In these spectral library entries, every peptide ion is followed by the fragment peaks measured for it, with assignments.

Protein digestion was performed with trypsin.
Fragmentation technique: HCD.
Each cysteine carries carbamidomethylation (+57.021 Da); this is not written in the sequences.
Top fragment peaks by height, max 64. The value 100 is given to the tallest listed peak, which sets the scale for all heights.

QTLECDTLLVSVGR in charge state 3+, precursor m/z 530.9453
110.072 29
120.081 33
129.103 24
130.086 13
132.081 8
136.076 38
143.118 14
147.113 21
155.118 18
158.093 10 y1-NH3
159.092 32
159.113 9
166.061 9
171.113 8
173.129 13
175.119 34 y1
183.113 13
185.165 21
187.108 10
199.181 49
200.140 30
201.123 14
203.121 10
213.087 11 b2-NH3
213.160 12
215.115 15 y2-NH3
215.140 13
220.108 8
227.176 24
228.135 14
232.140 8 y2
237.136 17
243.135 13
284.125 8
288.203 9
331.209 12 y3
341.218 10
359.103 14
375.235 8
415.673 11
418.242 93 y4
449.771 23
454.231 11 b4-H2O
488.318 11
502.338 16
517.310 100 y5
589.302 23
630.393 75 y6
686.459 15
702.388 12
704.308 8
706.386 32
721.430 11
729.290 9 b6-H2O
743.478 13 y7
801.485 28
817.422 9
830.333 16 b7-H2O
835.433 71
848.359 8
898.530 8
912.503 8
943.423 9 b8-H2O
948.519 13
Estimated confidence: firm, 99%

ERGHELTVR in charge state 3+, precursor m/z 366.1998
80.050 8
84.045 31 immonium E-H2O
84.081 24
86.097 100 immonium L/I
87.056 12
101.071 6
102.056 52 a1
104.053 6
110.072 42 immonium H
112.088 5 immonium R-NH3
115.087 6
116.071 4
120.082 11
129.066 5
129.103 29
130.087 14
131.118 4
136.076 5
143.118 7
145.097 7
147.113 27
157.134 9
158.092 9 y1-NH3
159.091 6
170.060 9
173.092 6
173.129 26 internal TV-CO
175.119 39 y1
183.113 16 internal TV-H2O
197.129 12 internal LT-H2O
201.123 15 internal TV
215.138 10 internal LT
217.617 35
226.622 40
228.135 4
231.614 5 b4-H2O²⁺
240.620 17 b4²⁺
244.167 13
258.146 5
274.187 11 y2
276.156 8
291.143 7
296.136 5 b5-H2O²⁺
305.141 17 b5²⁺
331.210 4
339.183 5
345.225 4
354.526 5
360.198 10 p-H2O³⁺
375.235 39 y3
390.198 8
403.734 9
452.238 10 a4
474.241 4
480.232 37 b4
488.321 20 y4
503.283 9
522.957 7
532.283 11
545.277 6
599.351 5 y5-H2O
609.271 11 b5
617.358 17 y5
618.268 4
Estimated confidence: firm, 99%

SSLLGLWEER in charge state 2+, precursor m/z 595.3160
84.045 8 immonium E-H2O
84.082 5
86.097 100 immonium L/I
87.056 4
87.711 2
88.040 2
91.055 2
101.072 4
102.056 7 immonium E
104.054 3
110.072 8
120.081 21
129.067 3
129.103 4
130.087 2
136.076 24
141.103 2
143.118 3 internal LG-CO
147.077 5 a2
147.113 4
157.061 2 b2-H2O
158.092 2 y1-NH3
159.092 7 immonium W
169.098 2
171.113 2 internal LG
173.129 5 internal SL-CO
175.072 6 b2
175.119 13 y1
183.113 4 internal SL-H2O
183.149 3
185.165 3
187.145 2
197.129 2
199.181 7 internal LL-CO
200.140 3
201.124 5 internal SL
207.113 3
211.107 2
215.139 3
225.124 2
227.176 3 internal LL
228.135 5
229.118 3
233.165 2
235.108 2
242.151 3
243.134 2
270.145 27 b3-H2O
288.156 10 b3
304.162 7 y2
307.144 2
433.207 4 y3
470.220 2
516.289 2
602.259 2 y4-NH3
619.284 15 y4
630.361 3
729.409 2
732.367 6 y5
789.389 49 y6
851.466 2
902.475 18 y7
964.541 3
1015.560 3 y8
Estimated confidence: firm, 99%

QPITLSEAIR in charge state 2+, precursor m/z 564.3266
83.061 6
84.045 20 immonium E-H2O
84.082 13
86.097 100 immonium L/I
87.056 4
101.072 23 a1
102.056 9 immonium E
104.053 12
110.072 8
116.071 8
120.081 20
129.066 5
129.103 15
130.087 8
136.076 25
147.113 12
155.118 12
157.098 9
158.091 5 y1-NH3
171.077 8
175.119 30 y1
180.113 12
181.097 11
183.149 8
185.165 5
187.144 20 internal IT-CO
197.129 13 internal IT-H2O
200.103 5
201.123 4 internal LS
203.121 11
205.101 11
208.108 43 b2-H2O
209.092 16 b2-NH3
215.140 9 internal IT
226.119 4 b2
233.095 5
248.161 4
271.176 4 y2-NH3
288.203 6 y2
294.181 5
299.135 4
333.178 5
359.240 9 y3
405.214 17
423.223 10 b4-NH3
488.281 6 y4
531.806 4
555.321 62 p-H2O²⁺
573.254 4
575.316 45 y5
640.860 6
688.400 24 y6
689.415 9
696.354 9
697.342 6
698.368 3
755.413 5
789.446 31 y7
809.439 5
822.443 4 b8-H2O
896.473 5
902.532 28 y8
929.500 4
965.545 4
Estimated confidence: firm, 99%

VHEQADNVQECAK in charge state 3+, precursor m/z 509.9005
110.072 85 immonium H
117.103 22
129.066 14
129.102 73 y1-H2O
130.087 37 y1-NH3
133.043 29 immonium C(cam)
136.076 30
141.067 12
147.113 78 y1
159.076 12
166.061 22
173.129 21
175.119 47
185.056 21
186.123 18
218.151 30 y2
220.109 29
223.108 16
223.254 14
228.135 12 internal VQ
232.075 17 internal CA
237.135 77 b2
240.097 14 internal EQ-H2O
241.083 17
244.165 25
249.099 17 internal HE-H2O
251.104 14
257.142 14
258.108 28 internal EQ
260.199 15
267.108 19 internal HE
283.140 19 b5²⁺
284.124 18
310.175 17
314.803 14
366.180 28 b3
378.181 60 y3
383.207 14
401.112 16
424.698 18 y7²⁺
489.215 20 y4-H2O
490.265 30
492.261 14
494.235 30 b4
495.190 15
501.711 63
507.223 70 y4
565.272 29 b5
581.240 16
587.287 15
601.250 19
617.277 25 y5-H2O
618.258 100 y5-NH3
635.276 87 y5
645.285 81
680.299 43 b6
734.351 19 y6
760.300 21
785.379 16
794.340 65 b7
892.368 20
1288.529 17
Estimated confidence: firm, 99%